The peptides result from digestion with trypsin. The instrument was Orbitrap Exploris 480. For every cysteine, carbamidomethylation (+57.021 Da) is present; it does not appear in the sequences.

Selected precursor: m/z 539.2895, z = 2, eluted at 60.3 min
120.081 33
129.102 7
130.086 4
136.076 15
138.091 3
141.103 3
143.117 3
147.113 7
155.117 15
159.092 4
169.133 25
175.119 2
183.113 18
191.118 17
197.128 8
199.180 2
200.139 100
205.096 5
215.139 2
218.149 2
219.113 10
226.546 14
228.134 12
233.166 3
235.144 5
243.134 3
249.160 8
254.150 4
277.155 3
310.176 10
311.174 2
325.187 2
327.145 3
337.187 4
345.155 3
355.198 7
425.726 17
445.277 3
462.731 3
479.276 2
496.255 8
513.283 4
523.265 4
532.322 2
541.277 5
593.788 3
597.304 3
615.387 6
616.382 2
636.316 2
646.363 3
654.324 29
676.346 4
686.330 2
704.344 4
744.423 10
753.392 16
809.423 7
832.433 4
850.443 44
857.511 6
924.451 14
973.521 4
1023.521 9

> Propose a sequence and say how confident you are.
NLPVGTWYK
Posterior probability: 99%

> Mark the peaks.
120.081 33 ?
129.102 7 y1-18
130.086 4 y1-17
136.076 15 Y immonium
138.091 3 ?
141.103 3 ?
143.117 3 ?
147.113 7 y1
155.117 15 ?
159.092 4 W immonium
169.133 25 internal PV-28
175.119 2 ?
183.113 18 ?
191.118 17 ?
197.128 8 internal PV
199.180 2 ?
200.139 100 a2
205.096 5 ?
215.139 2 ?
218.149 2 ?
219.113 10 ?
226.546 14 ?
228.134 12 b2
233.166 3 ?
235.144 5 ?
243.134 3 ?
249.160 8 ?
254.150 4 internal PVG
277.155 3 ?
310.176 10 y2
311.174 2 ?
325.187 2 b3
327.145 3 internal GTW-18
337.187 4 ?
345.155 3 internal GTW
355.198 7 internal PVGT
425.726 17 y7(2+)
445.277 3 ?
462.731 3 ?
479.276 2 ?
496.255 8 y3
513.283 4 ?
523.265 4 ?
532.322 2 ?
541.277 5 internal PVGTW
593.788 3 ?
597.304 3 y4
615.387 6 ?
616.382 2 ?
636.316 2 y5-18
646.363 3 ?
654.324 29 y5
676.346 4 ?
686.330 2 ?
704.344 4 internal PVGTWY
744.423 10 ?
753.392 16 y6
809.423 7 ?
832.433 4 y7-18
850.443 44 y7
857.511 6 ?
924.451 14 ?
973.521 4 ?
1023.521 9 ?
Likely interfering peptide: FGIIYVDYNTQKR/3 at m/z 539.62, with 175.119 = y1, 205.096 = b2, 532.322 = y4, 646.363 = y5, 809.423 = y6, 924.451 = y7, 1023.521 = y8